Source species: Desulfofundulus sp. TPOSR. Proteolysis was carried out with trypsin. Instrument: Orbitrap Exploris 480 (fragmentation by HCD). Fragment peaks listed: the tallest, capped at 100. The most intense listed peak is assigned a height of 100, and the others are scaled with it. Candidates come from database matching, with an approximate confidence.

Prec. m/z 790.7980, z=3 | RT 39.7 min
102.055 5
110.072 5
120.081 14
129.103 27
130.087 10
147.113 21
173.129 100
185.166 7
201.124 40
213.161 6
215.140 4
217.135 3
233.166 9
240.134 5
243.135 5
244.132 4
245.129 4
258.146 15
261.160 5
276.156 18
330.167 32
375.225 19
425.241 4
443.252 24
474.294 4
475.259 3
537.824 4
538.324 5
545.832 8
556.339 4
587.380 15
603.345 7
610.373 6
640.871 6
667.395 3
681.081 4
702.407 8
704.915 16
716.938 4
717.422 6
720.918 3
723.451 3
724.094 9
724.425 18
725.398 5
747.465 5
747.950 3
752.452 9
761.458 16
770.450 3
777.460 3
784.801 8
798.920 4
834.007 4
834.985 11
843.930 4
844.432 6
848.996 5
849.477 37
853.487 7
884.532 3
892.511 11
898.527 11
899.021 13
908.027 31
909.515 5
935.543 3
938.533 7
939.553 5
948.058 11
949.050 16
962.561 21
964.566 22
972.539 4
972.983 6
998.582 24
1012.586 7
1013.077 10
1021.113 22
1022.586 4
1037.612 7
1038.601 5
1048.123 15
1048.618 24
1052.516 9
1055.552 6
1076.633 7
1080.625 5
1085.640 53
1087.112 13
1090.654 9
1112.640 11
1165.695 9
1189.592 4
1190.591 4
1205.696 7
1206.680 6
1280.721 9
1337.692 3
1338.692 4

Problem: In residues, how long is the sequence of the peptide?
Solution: 20 amino acid residues.

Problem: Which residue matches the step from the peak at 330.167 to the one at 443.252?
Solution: gap=113.085; residue=leucine or isoleucine (L/I); residue mass=113.084

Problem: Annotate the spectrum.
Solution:
m/z 147.113: y1 +K
m/z 276.156: y2 +E
m/z 375.225: y3 +V
m/z 474.294: y4 +V
m/z 587.380: y5 +L
m/z 702.407: y6 +D
m/z 849.477: y7 +F
m/z 425.241: y7^2
m/z 962.561: y8 +I
m/z 1090.654: y9 +K
m/z 545.832: y9^2
m/z 1205.696: y10 +D
m/z 603.345: y10^2
m/z 667.395: y11^2 +K
m/z 908.027: y15^2
m/z 964.566: y16^2 +L
m/z 1021.113: y17^2 +L
m/z 681.081: y17^3
m/z 1085.640: y18^2 +E
m/z 724.094: y18^3
m/z 201.124: b2 +SI
m/z 330.167: b3 +E
m/z 443.252: b4 +L
m/z 556.339: b5 +L
m/z 938.533: b8 +PRE
m/z 1037.612: b9 +V
m/z 1165.695: b10 +K
m/z 1280.721: b11 +D
m/z 640.871: b11^2
m/z 704.915: b12^2 +K
m/z 761.458: b13^2 +I
m/z 834.985: b14^2 +F
m/z 892.511: b15^2 +D
m/z 949.050: b16^2 +L
m/z 998.582: b17^2 +V
m/z 1048.123: b18^2 +V
m/z 1112.640: b19^2 +E
m/z 129.103: y1-H2O
m/z 130.087: y1-NH3
m/z 258.146: y2-H2O
m/z 899.021: y15-H2O^2
m/z 1076.633: y18-H2O^2
m/z 538.324: b5-H2O
m/z 752.452: b13-H2O^2
m/z 173.129: a2
m/z 784.801: precursor-H2O^3
m/z 185.166: LV-CO internal
m/z 213.161: LV internal
m/z 215.140: IE-CO internal
m/z 233.166: IF-CO internal
m/z 243.135: IE internal
m/z 244.132: KD internal
m/z 261.160: IF internal
m/z 475.259: FDLV internal
m/z 610.373: PREVK internal
m/z 725.398: PREVKD internal
m/z 102.055: Imm-E
m/z 120.081: Imm-F
m/z 724.425: y18^3+i
m/z 1048.618: b18^2+i

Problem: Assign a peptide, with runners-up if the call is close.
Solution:
1. SIELLPREVKDKIFDLVVEK | confident